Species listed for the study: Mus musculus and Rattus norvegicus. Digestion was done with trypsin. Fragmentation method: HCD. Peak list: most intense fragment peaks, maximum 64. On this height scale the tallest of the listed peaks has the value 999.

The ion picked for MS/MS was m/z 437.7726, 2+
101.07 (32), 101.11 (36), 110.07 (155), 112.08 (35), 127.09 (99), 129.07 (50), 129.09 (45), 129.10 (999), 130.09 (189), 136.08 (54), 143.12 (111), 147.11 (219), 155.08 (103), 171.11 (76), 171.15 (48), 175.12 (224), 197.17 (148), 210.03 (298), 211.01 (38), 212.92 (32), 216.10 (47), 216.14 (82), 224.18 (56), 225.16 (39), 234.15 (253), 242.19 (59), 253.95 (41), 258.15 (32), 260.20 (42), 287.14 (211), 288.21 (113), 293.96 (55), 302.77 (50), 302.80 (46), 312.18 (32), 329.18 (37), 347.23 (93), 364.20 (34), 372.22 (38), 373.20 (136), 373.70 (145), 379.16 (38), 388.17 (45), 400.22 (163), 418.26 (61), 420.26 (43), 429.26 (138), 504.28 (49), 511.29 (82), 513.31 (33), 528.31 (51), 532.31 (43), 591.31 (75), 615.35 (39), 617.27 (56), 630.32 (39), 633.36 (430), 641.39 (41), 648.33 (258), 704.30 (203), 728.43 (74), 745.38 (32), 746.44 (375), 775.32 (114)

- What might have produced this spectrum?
  KLTNALSK (confidence 99%)

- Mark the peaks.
  101.11: a1 | 129.10: y1-H2O | 130.09: y1-NH3 | 147.11: y1 | 216.14: y2-H2O | 224.18: b2-H2O | 225.16: b2-NH3 | 234.15: y2 | 242.19: b2 | 258.15: y5-NH3²⁺ | 287.14: int. TNA | 329.18: int. LTN | 347.23: y3 | 400.22: int. LTNA | 418.26: y4 | 429.26: precursor-NH3²⁺ | 511.29: b5-NH3 | 532.31: y5 | 615.35: y6-H2O | 633.36: y6 | 641.39: b6 | 728.43: b7 | 746.44: y7
Likely interfering peptide: AGPGSSELR/2 at m/z 437.23, with 129.07: b2 | 175.12: y1 | 288.21: y2 | 504.28: y4 | 591.31: y5 | 648.33: y6 | 745.38: y7